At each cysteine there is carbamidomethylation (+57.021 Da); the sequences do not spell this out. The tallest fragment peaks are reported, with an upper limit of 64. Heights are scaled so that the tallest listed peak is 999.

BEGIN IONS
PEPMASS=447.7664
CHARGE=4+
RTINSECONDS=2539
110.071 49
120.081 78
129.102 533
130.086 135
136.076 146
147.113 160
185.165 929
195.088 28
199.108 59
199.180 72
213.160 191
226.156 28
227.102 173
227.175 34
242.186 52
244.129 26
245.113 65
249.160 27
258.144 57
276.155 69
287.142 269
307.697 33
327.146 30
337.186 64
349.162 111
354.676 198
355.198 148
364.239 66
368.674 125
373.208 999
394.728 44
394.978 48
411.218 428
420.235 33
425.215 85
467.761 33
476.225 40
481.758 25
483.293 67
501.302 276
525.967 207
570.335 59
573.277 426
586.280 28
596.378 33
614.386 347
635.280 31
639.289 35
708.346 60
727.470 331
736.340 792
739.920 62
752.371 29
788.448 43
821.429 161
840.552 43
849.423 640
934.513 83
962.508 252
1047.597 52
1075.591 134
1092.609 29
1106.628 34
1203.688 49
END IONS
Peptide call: IVPFRGDYLLLKPEK (confidence 0.99)
Modified residues: none; Chemical formula: C86H138N20O21; Theoretical neutral mass: 1787.0345 Da; Bond coverage: 9 of 14; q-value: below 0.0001; Protein: L-2-hydroxyglutarate dehydrogenase, mitochondrial (L2HGDH, Q9H9P8); Location: 278-292; Stretches of unproven order: I1-V2, F4-Y8
Annotation:
120.081: Imm-F
129.102: y1-H2O
130.086: y1-NH3
136.076: Imm-Y
147.113: y1
185.165: a2
199.108: internal PE-CO
199.180: internal LL-CO
213.160: b2
226.156: internal KP
227.102: internal PE
227.175: internal LL
242.186: internal LK
258.144: y2-H2O
276.155: y2
307.697: y5++
355.198: y3-H2O
364.239: y6++
373.208: y3
394.728: y13++++
394.978: y13++++ iso1
476.225: internal FRGD
483.293: y4-H2O
501.302: y4
525.967: y13+++
573.277: internal PFRGD
596.378: y5-H2O
614.386: y5
727.470: y6
736.340: internal PFRGDY
739.920: y12++
788.448: y13++
840.552: y7

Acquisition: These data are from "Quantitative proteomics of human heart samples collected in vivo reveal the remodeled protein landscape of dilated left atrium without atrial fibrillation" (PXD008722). The sample comes from Homo sapiens. The digesting enzyme was trypsin. The measurements used Q Exactive as the mass spectrometer and HCD for fragmentation.